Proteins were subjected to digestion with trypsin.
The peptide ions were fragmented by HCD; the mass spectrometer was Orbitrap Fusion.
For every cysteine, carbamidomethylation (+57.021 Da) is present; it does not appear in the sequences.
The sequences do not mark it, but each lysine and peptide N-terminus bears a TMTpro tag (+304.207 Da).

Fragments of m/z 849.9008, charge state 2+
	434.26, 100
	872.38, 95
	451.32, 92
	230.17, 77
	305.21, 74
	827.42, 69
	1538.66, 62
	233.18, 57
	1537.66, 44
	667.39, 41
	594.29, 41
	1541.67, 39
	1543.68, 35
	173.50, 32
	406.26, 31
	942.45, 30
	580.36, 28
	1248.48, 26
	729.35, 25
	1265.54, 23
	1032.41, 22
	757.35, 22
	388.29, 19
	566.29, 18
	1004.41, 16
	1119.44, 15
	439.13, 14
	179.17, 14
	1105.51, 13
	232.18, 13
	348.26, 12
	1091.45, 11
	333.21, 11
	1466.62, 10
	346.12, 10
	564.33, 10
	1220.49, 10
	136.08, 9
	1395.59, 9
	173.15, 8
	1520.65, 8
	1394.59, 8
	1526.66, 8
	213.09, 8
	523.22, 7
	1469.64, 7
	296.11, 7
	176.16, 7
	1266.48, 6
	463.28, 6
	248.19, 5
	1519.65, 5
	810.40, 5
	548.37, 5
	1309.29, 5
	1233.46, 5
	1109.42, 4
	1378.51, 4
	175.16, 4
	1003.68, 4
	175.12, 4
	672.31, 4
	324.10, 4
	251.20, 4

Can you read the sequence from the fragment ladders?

The precursor is at m/z 849.9008, its charge is 2+, and its neutral mass is 1697.787 Da.

The y ions, taken from the C-terminus, build up from water plus a proton (19.018):
y1 451.32: +432.30 = K(+304.21)
y2 580.36: +129.04 = E
y3 667.39: +87.03 = S
y4 827.42: +160.03 = C(+57.02)
y5 942.45: +115.03 = D
y6 1105.51: +163.06 = Y
y7 1265.54: +160.03 = C(+57.02)
MH+ exceeds the last y ion by 433.25, corresponding to E with the terminal +304.21

Beginning at a proton (1.007), read the b ions from the N-terminus:
b1 434.26: +433.25 = E with the terminal +304.21
b2 594.29: +160.03 = C(+57.02)
b3 757.35: +163.06 = Y
b4 872.38: +115.03 = D
b5 1032.41: +160.03 = C(+57.02)
b6 1119.44: +87.03 = S
b7 1248.48: +129.04 = E
From the last b ion to the whole peptide (MH+ - H2O): 432.30 = K(+304.21)

The peptide that matches is ECYDCSEK, with a calculated mass of 1697.789 Da.

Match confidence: 99%
Assignments: {"136.08": "imm(Y)", "296.11": "int. CY-CO", "305.21": "tag ion", "324.10": "int. CY", "406.26": "a1", "434.26": "b1", "439.13": "int. CYD", "451.32": "y1", "566.29": "a2", "580.36": "y2", "594.29": "b2", "667.39": "y3", "729.35": "a3", "757.35": "b3", "810.40": "y4-NH3", "827.42": "y4", "872.38": "b4", "942.45": "y5", "1004.41": "a5", "1032.41": "b5", "1091.45": "a6", "1105.51": "y6", "1119.44": "b6", "1220.49": "a7", "1248.48": "b7", "1265.54": "y7"}